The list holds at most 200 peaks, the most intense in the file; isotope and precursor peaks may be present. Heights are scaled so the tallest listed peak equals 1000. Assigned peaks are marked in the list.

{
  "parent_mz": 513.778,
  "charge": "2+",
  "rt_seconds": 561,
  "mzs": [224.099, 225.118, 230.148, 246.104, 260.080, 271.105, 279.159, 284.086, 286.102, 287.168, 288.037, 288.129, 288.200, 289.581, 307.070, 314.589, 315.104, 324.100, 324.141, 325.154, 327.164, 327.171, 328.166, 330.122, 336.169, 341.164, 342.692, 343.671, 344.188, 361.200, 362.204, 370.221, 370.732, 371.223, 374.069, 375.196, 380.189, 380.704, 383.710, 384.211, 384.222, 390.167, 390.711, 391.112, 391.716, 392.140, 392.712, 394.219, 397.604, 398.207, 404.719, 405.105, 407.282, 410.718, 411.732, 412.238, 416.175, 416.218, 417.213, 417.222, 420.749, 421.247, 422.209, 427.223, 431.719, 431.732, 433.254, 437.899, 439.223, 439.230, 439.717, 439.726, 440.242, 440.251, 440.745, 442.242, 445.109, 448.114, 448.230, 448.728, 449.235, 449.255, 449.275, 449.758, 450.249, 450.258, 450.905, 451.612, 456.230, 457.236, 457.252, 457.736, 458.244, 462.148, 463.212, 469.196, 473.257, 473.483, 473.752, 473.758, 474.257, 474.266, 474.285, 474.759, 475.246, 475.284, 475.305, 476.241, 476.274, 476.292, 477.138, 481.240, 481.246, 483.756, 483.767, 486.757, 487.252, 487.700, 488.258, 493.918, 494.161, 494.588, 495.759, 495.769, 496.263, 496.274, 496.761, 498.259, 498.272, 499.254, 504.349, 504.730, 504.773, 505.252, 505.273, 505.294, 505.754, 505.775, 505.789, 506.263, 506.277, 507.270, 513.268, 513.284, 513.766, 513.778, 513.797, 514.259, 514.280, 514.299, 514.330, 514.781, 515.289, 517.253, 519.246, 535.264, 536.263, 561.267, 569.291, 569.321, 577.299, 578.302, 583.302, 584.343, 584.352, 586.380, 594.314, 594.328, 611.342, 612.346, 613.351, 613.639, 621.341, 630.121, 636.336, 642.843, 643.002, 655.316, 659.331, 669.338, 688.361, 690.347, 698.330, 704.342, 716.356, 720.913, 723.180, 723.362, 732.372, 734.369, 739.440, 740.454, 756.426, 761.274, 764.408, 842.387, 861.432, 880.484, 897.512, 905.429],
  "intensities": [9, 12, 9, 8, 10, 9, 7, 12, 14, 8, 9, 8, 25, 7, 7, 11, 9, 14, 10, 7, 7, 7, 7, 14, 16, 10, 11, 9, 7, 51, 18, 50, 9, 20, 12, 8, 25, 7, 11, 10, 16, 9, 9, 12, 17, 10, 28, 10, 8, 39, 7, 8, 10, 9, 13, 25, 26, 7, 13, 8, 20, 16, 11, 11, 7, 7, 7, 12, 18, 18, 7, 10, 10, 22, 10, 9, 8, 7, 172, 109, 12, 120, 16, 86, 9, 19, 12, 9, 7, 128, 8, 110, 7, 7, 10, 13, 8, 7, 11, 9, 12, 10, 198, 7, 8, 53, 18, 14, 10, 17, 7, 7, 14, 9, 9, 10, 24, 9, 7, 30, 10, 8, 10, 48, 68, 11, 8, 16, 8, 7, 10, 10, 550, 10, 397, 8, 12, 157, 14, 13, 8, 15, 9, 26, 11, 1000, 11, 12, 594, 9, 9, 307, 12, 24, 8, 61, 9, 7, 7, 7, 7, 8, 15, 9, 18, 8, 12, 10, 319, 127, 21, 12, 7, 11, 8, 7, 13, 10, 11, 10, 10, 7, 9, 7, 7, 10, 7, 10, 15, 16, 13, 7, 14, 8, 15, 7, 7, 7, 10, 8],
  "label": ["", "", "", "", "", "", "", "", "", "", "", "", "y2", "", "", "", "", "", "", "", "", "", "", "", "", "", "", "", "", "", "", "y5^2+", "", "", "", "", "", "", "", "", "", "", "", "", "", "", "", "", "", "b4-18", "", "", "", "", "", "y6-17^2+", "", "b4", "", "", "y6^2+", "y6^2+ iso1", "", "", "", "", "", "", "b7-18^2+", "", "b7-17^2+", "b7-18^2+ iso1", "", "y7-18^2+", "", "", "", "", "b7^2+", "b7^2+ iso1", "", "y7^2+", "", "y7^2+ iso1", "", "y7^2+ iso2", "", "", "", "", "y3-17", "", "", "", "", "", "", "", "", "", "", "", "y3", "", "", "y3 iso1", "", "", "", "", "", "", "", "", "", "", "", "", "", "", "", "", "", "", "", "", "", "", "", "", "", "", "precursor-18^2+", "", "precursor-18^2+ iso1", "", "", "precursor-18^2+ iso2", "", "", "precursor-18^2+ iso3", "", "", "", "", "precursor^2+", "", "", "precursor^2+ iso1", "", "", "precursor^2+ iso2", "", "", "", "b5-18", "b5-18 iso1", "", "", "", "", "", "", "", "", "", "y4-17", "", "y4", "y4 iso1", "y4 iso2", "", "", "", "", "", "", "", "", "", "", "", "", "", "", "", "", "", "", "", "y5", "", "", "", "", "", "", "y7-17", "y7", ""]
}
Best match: EGTKHWRL - 0.99
Modified residues: none
Monoisotopic mass: 1025.5407 Da
Share of listed intensity explained: 68%
Protein's organism: Mus musculus

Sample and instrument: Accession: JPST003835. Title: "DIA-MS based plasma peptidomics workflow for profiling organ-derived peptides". The analysed material came from Mus musculus. Sample conditions: material: plasma; extract: endogenous peptide extract. The peptides under study were measured in the absence of a protease digestion step. The mass spectrometer was timsTOF HT.